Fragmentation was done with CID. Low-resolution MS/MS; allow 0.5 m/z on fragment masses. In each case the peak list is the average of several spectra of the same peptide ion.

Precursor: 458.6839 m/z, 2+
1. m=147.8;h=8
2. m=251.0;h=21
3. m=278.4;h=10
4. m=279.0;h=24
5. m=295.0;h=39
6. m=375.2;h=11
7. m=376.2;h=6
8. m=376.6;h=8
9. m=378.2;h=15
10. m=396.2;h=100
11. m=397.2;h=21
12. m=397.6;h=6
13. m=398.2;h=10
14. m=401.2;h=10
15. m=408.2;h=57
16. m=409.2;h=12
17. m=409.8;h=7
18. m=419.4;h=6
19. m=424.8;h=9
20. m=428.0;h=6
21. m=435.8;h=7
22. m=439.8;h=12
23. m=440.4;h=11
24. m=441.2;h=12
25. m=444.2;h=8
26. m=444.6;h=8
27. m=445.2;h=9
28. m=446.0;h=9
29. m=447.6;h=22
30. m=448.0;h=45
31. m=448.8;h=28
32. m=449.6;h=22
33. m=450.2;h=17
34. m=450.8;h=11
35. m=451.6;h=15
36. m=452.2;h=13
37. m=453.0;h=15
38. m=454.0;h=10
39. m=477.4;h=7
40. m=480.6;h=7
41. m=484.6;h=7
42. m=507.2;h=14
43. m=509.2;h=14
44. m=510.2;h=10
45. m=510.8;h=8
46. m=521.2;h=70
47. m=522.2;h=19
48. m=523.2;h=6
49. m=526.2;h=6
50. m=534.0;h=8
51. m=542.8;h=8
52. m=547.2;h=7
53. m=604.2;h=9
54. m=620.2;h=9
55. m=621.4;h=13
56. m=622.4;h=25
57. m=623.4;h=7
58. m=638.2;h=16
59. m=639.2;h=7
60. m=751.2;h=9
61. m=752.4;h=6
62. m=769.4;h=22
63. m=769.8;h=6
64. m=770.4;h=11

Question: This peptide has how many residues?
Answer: 7 amino acid residues.

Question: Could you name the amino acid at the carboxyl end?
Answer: Glutamate (E)

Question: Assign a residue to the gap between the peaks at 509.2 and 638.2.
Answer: The distance between the peaks is 129.0, which fits the residue mass of glutamate (E), 129.0.

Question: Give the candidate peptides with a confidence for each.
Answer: DYEITM[Oxidation]E
Confidence: very strong

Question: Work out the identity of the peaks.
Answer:
- y2, 295.0
- y3, 396.2
- y4, 509.2
- y5, 638.2
- b2, 279.0
- b3, 408.2
- b4, 521.2
- b5, 622.4
- b6, 769.4
- y5-18, 620.2
- b5-18, 604.2
- b6-18, 751.2
- a2, 251.0
- y3 isotope, 397.2
- b3 isotope, 409.2
- b4 isotope, 522.2
- b5 isotope, 623.4
- y5 isotope, 639.2

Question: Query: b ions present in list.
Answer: b2, b3, b4, b5 and b6.

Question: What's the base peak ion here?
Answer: The ion y3 gives the peak at m/z 396.2; it corresponds to the last 3 residues (TME), charge 1+.